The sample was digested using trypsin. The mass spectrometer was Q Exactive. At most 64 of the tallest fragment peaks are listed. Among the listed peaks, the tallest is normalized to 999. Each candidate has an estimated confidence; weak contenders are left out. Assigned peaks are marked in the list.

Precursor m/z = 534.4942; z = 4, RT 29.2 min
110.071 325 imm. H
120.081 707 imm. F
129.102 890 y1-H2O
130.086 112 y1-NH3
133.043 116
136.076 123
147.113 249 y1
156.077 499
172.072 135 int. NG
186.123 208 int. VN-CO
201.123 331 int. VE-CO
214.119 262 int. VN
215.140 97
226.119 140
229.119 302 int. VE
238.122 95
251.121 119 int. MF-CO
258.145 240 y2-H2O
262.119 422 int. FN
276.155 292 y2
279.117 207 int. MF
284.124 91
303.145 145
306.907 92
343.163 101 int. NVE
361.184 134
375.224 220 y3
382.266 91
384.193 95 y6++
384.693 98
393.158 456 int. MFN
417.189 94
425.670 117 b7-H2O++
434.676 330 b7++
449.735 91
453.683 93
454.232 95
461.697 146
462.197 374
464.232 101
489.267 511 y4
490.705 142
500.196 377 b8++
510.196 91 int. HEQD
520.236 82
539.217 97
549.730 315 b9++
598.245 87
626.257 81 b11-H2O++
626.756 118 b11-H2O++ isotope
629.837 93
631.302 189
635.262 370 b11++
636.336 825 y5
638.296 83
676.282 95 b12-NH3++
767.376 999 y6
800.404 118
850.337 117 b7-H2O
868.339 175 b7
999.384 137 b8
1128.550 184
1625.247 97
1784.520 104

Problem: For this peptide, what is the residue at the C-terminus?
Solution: Lysine, K.

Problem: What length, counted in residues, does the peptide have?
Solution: Number of residues: 18.

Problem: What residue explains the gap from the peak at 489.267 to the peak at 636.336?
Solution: Measured gap 147.069 versus residue mass 147.068: a match to phenylalanine (F).

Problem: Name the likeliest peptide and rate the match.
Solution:
1. DDKHEQDMVNGVMFNVEK | 99%

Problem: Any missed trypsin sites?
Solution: 1: after K3.